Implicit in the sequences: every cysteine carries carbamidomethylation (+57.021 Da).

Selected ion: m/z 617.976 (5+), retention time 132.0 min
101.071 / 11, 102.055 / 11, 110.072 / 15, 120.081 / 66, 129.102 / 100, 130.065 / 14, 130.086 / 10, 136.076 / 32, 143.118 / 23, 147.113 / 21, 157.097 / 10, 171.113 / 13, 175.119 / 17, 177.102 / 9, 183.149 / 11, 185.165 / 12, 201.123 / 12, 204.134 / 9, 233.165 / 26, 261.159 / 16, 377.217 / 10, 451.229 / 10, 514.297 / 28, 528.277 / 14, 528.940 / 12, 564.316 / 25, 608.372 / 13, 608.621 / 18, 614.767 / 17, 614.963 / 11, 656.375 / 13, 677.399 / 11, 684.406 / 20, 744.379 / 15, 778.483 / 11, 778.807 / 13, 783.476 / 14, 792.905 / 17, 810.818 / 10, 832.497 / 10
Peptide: KGGDGIKPPPIIGRFGTSLKIGIVGLPNVGK [90%]
Modified residues: none
Molecular formula: C142H241N39O37
Cleavages seen: 8 of 30
Protein: Obg-like ATPase 1 (OLA1, Q9NTK5)
Location: 5-35
Species: Homo sapiens
Order not shown by the fragments: K1-I6, P9-I23, G25-L26, P27-V29
Peaks accounted for: 129.102 = y1-18; 120.081 = F immonium; 514.297 = y5; 147.113 = y1; 684.406 = y7; 528.277 = b6; 783.476 = y8; 656.375 = b7; 778.483 = y23(3+); 377.217 = b8(2+); 810.818 = y24(3+); 130.086 = y1-17; 204.134 = y2

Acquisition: Species of origin: Homo sapiens. Sample details: strain: primary erythroid progenitor (CFU-E) cells; material: whole cell lysate; clinical group: healthy donor; treatment: unstimulated, growth factor deprived; method: label-free LC-MS/MS, Q Exactive. Enzymatic digestion was performed using trypsin. The fragmentation method was HCD.